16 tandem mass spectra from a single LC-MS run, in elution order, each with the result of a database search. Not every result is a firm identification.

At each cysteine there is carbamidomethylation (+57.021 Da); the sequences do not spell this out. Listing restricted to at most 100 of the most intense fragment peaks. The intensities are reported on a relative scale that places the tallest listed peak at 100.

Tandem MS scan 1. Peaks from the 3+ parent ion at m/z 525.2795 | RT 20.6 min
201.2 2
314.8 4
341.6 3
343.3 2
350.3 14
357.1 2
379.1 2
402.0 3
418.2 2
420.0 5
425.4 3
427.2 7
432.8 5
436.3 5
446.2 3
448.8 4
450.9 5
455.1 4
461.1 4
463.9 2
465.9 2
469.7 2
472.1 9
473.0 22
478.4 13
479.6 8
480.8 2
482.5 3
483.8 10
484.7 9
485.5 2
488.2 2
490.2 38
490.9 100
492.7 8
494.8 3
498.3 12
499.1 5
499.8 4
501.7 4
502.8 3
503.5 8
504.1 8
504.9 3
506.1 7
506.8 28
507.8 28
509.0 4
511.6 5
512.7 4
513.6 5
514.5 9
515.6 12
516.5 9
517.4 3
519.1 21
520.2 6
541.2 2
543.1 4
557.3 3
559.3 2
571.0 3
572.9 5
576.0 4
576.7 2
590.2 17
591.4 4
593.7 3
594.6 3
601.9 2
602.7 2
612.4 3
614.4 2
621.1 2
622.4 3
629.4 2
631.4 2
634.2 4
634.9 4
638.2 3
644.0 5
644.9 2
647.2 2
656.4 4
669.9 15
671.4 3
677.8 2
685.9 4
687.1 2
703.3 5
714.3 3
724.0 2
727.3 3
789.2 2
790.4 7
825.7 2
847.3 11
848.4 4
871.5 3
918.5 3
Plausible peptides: {"RKEEIAGSIEEQGK": 0.95}
PTMs: none
Formula: C65H112N20O25
Bonds covered: 6 of 13
Explained peaks:
461.1 y(4)
483.8 b(9)-H2O++
492.7 b(9)++
590.2 y(5)
591.4 y(5) 13C
656.4 b(5)
703.3 y(6)
727.3 b(6)
790.4 y(7)
847.3 y(8)
848.4 y(8) 13C
871.5 b(8)

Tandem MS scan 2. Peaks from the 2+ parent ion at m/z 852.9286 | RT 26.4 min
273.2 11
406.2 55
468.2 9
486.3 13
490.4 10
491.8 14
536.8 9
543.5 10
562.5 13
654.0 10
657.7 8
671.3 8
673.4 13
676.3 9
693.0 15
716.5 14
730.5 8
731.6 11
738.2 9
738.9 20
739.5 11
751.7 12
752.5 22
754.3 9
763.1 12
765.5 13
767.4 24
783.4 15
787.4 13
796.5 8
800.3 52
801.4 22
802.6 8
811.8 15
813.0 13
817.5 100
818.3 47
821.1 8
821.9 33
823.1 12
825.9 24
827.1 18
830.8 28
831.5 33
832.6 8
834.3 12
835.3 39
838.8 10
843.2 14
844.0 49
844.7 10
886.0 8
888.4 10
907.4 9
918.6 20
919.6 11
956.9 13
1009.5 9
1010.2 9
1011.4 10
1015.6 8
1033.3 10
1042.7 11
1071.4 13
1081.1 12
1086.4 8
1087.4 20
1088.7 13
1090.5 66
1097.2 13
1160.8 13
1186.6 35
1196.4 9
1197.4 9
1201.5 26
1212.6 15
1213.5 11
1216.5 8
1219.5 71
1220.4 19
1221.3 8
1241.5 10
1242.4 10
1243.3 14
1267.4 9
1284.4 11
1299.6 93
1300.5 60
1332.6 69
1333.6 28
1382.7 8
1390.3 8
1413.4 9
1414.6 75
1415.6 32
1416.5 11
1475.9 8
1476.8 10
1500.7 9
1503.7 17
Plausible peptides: not identified

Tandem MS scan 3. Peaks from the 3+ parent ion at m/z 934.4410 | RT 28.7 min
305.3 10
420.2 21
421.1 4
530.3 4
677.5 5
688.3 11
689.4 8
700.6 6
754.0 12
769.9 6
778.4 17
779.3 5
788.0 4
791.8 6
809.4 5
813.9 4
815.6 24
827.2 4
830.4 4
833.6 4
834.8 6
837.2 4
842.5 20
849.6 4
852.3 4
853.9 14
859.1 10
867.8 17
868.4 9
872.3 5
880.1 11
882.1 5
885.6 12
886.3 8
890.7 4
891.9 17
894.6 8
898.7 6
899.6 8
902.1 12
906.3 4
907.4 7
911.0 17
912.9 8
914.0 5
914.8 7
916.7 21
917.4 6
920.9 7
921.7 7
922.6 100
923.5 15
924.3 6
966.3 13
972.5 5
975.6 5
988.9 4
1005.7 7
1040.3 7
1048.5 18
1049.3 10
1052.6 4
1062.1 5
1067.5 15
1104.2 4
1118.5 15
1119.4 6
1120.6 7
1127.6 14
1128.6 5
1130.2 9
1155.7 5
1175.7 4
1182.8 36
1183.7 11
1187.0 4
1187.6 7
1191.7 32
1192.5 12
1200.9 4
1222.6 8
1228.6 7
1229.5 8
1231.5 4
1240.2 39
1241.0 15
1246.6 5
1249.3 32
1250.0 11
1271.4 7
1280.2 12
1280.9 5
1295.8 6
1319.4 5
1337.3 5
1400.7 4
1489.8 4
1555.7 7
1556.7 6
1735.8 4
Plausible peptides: no reliable match

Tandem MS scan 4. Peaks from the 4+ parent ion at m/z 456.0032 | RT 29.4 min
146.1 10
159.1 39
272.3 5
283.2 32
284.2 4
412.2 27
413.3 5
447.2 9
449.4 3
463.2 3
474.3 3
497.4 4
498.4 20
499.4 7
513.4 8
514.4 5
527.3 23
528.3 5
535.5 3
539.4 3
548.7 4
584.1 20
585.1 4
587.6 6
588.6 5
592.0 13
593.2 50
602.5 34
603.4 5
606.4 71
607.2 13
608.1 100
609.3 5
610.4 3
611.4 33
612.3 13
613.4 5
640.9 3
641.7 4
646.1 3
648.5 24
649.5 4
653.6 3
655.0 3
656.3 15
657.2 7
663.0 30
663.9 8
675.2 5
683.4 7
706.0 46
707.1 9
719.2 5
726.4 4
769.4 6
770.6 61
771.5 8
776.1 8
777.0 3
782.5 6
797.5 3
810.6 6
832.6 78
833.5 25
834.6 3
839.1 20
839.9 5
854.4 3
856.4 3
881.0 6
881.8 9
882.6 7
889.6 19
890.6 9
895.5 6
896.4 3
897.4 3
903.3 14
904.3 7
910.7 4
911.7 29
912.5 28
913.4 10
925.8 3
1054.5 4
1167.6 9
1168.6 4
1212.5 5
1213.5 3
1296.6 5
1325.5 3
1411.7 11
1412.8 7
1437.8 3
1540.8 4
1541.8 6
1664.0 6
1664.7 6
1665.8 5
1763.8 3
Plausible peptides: unidentified

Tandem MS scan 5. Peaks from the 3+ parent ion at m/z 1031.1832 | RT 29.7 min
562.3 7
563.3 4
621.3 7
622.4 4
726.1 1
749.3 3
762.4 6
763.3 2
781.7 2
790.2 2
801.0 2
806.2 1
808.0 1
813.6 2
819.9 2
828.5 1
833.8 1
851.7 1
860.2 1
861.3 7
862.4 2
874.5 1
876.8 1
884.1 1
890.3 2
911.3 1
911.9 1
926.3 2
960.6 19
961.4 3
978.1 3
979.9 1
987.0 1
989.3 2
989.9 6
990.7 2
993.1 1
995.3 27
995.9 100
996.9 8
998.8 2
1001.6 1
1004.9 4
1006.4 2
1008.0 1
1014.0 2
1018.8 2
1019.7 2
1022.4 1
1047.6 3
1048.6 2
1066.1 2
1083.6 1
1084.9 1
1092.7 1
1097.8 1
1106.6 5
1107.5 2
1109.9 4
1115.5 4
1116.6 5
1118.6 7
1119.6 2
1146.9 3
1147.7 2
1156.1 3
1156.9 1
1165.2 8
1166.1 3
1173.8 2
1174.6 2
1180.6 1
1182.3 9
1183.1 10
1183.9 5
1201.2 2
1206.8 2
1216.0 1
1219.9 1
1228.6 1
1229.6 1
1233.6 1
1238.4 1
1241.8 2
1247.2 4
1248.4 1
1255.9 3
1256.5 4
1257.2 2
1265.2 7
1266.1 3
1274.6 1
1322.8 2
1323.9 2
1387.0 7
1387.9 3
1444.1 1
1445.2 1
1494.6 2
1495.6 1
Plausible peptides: unidentified

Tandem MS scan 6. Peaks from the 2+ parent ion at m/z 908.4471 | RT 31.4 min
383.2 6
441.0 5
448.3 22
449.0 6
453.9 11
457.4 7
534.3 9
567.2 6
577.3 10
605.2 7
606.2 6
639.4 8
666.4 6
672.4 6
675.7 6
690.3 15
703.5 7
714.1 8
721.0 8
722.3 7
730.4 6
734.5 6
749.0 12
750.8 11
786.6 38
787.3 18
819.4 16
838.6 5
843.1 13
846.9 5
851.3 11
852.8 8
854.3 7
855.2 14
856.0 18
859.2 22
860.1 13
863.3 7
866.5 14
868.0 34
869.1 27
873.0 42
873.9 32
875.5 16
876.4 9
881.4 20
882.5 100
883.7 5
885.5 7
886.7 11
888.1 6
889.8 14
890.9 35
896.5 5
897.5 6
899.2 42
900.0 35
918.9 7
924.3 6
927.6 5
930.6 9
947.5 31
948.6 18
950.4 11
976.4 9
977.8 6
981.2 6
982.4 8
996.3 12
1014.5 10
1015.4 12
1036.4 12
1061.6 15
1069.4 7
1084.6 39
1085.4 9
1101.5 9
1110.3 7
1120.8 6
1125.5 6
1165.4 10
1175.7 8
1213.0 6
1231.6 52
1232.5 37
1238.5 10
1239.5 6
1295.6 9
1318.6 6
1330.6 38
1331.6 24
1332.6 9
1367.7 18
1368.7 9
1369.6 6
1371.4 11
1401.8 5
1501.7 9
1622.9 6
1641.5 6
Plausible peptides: {"NEAGIVFHQELESWR selected as M+1": 0.90}
PTMs: none
Formula: C81H119N23O25
Bonds covered: 10 of 14
Explained peaks:
448.3 y(3)
457.4 a(5)
567.2 b(6)-NH3
577.3 y(4)
672.4 y(5)-H2O
690.3 y(5)
703.5 a(7)
722.3 y(11)++
786.6 y(13)++
819.4 y(6)
899.2 parent-H2O++
947.5 y(7)
948.6 y(7) 13C
1084.6 y(8)
1085.4 y(8) 13C
1125.5 b(10)
1231.6 y(9)
1232.5 y(9) 13C
1238.5 b(11)
1239.5 b(11) 13C
1330.6 y(10)
1331.6 y(10) 13C
1367.7 b(12)
1368.7 b(12) 13C
1622.9 b(14)-H2O

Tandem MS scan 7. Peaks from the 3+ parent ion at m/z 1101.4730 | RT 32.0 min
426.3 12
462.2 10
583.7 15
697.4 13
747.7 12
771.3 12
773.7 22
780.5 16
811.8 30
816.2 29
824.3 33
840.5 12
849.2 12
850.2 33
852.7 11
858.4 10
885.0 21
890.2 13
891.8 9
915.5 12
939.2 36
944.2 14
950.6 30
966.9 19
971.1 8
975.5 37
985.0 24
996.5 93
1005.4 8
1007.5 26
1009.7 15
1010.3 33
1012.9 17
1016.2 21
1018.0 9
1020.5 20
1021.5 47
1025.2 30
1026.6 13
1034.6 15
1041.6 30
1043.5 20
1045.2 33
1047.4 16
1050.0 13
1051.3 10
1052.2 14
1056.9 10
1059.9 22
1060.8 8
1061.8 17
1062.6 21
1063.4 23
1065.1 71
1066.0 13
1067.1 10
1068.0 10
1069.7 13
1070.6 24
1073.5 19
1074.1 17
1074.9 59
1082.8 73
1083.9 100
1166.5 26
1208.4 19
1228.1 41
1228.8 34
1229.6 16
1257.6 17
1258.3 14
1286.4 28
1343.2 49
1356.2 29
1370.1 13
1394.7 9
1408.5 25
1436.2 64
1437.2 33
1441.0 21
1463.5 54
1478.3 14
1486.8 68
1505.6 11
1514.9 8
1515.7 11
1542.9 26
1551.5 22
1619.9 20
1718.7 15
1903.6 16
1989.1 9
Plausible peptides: none found

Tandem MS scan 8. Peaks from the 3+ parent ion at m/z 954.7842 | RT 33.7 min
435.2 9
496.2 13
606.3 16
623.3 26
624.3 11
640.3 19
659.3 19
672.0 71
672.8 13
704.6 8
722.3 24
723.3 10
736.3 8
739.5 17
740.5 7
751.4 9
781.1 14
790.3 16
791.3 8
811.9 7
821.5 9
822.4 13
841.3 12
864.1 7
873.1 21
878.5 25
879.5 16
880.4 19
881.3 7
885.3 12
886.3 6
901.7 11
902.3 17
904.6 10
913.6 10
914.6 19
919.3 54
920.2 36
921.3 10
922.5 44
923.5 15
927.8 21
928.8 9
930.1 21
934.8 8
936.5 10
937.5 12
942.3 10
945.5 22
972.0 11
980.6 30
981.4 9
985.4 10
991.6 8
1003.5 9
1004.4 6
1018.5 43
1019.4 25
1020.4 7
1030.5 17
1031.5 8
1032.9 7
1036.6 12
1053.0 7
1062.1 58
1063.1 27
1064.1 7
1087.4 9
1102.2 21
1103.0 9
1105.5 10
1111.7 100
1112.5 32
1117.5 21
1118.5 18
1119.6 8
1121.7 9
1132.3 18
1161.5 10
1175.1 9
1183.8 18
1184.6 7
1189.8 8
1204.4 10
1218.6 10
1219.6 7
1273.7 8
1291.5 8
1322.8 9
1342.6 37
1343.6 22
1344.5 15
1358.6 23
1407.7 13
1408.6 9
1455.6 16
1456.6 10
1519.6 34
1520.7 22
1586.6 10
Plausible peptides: no reliable match

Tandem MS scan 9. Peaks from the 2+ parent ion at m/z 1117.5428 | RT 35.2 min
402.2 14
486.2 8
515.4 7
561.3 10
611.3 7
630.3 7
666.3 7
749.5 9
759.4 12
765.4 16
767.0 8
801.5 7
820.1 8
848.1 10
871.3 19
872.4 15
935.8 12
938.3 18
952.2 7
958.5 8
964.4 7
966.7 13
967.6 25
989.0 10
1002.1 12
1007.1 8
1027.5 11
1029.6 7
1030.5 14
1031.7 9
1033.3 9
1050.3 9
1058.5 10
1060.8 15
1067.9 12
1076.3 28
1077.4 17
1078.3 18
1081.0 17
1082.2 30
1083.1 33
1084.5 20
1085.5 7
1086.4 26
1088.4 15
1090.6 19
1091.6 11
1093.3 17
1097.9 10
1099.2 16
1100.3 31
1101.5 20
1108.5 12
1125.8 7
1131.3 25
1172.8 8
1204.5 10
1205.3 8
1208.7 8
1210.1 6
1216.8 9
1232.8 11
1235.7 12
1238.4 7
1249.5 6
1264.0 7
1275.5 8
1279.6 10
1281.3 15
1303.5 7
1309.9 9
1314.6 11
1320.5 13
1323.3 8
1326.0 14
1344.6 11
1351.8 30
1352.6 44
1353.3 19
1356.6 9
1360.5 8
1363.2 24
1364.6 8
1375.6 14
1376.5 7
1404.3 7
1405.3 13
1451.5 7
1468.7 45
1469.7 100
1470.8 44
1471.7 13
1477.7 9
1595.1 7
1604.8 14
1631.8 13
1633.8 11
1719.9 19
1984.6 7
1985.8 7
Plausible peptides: no confident match

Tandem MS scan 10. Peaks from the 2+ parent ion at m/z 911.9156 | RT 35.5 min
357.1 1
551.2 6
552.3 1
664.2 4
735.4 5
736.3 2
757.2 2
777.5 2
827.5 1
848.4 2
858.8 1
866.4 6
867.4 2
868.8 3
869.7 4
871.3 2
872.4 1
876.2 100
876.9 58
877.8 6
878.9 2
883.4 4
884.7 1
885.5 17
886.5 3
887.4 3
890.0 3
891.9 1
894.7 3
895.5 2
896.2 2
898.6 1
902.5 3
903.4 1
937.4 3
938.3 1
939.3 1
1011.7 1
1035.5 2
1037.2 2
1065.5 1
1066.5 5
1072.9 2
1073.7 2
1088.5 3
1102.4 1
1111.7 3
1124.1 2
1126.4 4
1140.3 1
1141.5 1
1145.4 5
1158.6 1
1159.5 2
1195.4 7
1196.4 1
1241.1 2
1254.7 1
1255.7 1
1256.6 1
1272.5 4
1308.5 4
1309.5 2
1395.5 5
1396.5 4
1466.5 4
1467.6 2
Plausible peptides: none found

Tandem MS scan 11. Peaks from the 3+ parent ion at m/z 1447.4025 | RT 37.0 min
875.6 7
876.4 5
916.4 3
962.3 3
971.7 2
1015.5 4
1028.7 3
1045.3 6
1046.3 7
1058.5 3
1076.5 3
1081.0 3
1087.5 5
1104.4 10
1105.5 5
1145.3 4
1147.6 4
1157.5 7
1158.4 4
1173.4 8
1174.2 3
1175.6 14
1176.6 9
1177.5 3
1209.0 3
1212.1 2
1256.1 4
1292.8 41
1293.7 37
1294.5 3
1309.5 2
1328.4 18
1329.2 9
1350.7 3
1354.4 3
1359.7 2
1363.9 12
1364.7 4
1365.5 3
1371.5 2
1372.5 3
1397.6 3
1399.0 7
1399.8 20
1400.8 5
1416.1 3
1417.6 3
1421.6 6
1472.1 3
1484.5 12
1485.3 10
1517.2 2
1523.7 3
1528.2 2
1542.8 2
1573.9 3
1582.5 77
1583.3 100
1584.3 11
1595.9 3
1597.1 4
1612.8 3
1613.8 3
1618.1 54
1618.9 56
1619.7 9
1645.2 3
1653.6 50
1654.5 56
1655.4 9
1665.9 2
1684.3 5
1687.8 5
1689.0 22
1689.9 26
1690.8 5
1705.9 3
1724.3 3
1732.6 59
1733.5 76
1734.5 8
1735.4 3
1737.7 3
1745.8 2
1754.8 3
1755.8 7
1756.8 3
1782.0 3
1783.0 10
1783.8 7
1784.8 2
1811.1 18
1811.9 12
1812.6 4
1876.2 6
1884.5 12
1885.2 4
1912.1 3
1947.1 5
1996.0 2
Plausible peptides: unassigned

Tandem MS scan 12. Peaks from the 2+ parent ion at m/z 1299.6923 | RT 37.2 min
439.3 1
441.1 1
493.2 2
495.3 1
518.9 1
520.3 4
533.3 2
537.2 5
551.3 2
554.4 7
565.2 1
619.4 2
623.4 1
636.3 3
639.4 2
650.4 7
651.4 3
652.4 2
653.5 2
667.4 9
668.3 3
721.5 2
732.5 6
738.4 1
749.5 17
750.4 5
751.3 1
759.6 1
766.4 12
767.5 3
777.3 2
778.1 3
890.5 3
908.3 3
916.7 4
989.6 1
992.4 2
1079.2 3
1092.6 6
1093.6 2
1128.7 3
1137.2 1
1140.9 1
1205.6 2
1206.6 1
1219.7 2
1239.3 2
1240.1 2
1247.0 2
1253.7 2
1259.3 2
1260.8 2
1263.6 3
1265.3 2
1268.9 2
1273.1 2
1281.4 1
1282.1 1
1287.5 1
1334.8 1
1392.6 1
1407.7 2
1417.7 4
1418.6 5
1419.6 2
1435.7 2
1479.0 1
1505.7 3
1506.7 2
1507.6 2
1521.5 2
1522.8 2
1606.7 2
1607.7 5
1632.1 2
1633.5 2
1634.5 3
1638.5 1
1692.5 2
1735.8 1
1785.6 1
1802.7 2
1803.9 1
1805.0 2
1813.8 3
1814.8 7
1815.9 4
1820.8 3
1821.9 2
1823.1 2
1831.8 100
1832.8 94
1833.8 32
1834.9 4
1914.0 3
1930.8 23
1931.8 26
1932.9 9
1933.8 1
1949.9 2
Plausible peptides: {"NNLVLIVPQGNTEITTIEDLGTDK selected as M+1": 0.90}
PTMs: none
Formula: C112H189N29O41
Bonds covered: 11 of 23
Explained peaks:
537.2 b(5)-NH3
554.4 b(5)
650.4 b(6)-NH3
651.4 b(6)-NH3 13C
667.4 b(6)
668.3 b(6) 13C
749.5 b(7)-NH3
750.4 b(7)-NH3 13C
766.4 b(7)
767.5 b(7) 13C
890.5 y(8)
1079.2 y(20)++
1092.6 y(10)
1093.6 y(10) 13C
1128.7 y(21)++
1205.6 y(11)
1206.6 y(11) 13C
1263.6 b(12)
1417.7 y(13)-H2O
1418.6 y(13)-NH3
1419.6 y(13)-NH3 13C
1435.7 y(13)
1505.7 b(14)
1506.7 b(14) 13C
1813.8 y(17)-H2O
1814.8 y(17)-NH3
1815.9 y(17)-NH3 13C
1820.8 b(17)
1821.9 b(17) 13C
1831.8 y(17)
1832.8 y(17) 13C
1914.0 y(18)-NH3
1930.8 y(18)
1931.8 y(18) 13C

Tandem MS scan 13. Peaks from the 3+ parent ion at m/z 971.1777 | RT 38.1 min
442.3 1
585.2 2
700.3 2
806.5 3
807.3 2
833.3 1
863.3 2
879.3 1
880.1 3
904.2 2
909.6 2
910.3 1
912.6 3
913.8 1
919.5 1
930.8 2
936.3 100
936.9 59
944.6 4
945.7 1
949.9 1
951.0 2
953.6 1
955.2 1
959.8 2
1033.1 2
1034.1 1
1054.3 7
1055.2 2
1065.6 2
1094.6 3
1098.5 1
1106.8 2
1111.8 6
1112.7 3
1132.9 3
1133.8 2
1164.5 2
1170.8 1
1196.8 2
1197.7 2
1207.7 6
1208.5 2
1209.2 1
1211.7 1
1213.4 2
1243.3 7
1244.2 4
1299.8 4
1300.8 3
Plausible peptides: {"NAQIASDFLQDNVDALVTIPNDRLLR": 0.90}
PTMs: none
Formula: C126H207N37O42
Bonds covered: 5 of 25
Explained peaks:
912.6 y(16)++
1033.1 y(18)++
1111.8 b(21)-H2O++
1207.7 y(21)++
1243.3 y(22)++
1299.8 y(23)++

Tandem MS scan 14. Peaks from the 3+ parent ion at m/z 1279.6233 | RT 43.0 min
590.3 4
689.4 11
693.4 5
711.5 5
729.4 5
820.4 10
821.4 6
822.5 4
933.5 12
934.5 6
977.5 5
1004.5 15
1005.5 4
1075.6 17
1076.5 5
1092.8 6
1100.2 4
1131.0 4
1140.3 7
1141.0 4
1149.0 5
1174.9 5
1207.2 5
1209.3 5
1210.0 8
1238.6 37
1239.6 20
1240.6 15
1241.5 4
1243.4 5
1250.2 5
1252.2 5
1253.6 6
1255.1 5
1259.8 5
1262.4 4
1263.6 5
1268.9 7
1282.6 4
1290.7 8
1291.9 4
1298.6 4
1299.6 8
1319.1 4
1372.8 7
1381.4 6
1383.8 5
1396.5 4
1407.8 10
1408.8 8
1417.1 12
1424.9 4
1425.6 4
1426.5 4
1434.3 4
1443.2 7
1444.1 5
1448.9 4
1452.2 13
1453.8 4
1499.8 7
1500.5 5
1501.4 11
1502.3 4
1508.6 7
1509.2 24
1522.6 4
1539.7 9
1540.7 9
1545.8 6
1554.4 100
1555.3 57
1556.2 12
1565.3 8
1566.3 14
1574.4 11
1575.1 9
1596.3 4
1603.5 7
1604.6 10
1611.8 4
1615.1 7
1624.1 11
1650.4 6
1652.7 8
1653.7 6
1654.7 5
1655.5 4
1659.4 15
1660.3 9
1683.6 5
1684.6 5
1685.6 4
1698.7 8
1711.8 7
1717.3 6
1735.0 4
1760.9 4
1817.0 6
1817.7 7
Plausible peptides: unknown

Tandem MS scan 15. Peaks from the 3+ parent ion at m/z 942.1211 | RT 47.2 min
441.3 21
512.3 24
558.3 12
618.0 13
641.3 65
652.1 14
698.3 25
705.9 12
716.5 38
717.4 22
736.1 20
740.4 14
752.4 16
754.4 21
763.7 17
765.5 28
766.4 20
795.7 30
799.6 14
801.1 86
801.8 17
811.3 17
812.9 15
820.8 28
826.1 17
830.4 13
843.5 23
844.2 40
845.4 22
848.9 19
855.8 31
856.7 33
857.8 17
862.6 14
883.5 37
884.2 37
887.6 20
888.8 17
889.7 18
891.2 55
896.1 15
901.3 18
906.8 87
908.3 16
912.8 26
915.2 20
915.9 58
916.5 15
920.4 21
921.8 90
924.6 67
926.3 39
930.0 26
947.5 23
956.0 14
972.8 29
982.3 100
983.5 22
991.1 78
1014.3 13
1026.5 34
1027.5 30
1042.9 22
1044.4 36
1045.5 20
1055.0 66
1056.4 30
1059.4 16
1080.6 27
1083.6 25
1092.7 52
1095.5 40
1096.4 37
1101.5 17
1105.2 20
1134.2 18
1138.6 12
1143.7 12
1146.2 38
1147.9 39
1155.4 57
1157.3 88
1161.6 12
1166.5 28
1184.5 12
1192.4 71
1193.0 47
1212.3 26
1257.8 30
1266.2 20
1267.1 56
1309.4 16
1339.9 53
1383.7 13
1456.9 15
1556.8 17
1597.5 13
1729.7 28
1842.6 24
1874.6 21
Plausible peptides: unidentified

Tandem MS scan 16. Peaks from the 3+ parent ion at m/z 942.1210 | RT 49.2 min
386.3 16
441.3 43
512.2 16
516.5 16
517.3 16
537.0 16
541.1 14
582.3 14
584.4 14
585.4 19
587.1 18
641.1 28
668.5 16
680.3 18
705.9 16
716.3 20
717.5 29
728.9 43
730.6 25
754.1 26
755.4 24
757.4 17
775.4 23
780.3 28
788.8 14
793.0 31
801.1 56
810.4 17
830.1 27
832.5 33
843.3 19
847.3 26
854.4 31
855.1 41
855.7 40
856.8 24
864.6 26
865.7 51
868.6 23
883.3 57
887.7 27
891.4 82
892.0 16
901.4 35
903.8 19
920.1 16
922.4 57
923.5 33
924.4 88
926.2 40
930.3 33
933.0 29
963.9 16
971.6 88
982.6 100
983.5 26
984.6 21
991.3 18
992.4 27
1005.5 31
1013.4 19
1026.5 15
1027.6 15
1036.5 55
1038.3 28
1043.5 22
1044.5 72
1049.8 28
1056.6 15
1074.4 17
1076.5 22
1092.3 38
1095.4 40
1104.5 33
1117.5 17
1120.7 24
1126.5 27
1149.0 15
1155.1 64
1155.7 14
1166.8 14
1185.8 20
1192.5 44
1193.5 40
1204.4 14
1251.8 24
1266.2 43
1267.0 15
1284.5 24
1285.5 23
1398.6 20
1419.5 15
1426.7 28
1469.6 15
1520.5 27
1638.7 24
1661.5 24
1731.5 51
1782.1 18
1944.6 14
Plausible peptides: no reliable match

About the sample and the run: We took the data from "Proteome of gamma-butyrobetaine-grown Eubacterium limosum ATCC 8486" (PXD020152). Taxon: Eubacterium limosum. Sample conditions: strain: ATCC 8486; genome: CP019962.1; material: cells; treatment: gamma-butyrobetaine as growth substrate; dose: 50 mM; medium: defined anaerobic low salt medium. The enzyme used for digestion was trypsin. Acquisition was done on Orbitrap Fusion. Fragment m/z values are accurate only to about 0.5.